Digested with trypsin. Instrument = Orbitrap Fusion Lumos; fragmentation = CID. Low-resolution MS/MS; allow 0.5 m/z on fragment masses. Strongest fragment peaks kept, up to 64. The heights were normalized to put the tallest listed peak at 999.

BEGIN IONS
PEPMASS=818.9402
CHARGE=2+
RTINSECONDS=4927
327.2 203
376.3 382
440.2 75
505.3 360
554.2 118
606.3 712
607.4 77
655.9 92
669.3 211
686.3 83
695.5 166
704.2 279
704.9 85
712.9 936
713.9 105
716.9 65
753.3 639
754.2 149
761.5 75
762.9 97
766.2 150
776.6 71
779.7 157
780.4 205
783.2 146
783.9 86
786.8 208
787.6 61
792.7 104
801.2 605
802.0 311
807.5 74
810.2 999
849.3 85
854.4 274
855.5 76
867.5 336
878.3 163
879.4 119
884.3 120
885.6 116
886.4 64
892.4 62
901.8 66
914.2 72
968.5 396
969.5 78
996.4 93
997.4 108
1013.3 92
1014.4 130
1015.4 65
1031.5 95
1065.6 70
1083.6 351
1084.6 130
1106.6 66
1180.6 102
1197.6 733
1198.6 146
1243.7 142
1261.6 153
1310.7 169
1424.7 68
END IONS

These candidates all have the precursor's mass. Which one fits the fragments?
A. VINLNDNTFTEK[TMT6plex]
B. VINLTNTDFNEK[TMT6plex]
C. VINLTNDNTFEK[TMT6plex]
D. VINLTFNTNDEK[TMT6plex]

Option: A; peptide: VINLNDNTFTEK[TMT6plex].

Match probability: 0.99
Peak assignments: y1 376.3; y2 505.3; y3 606.3; y4 753.3; y5 854.4; y6 968.5; y7 1083.6; y8 1197.6; y9 1310.7; y9^2 655.9; y10 1424.7; y10^2 712.9; b3 327.2; b4 440.2; b5 554.2; b6 669.3; b8 884.3; b9 1031.5; b11 1261.6; y7-18 1065.6; y8-17 1180.6; b9-17 1014.4; parent-18^2 810.2; y3 M+1 607.4; y4 M+1 754.2; y5 M+1 855.5; y6 M+1 969.5; b9-17 M+1 1015.4; y7 M+1 1084.6; y8 M+1 1198.6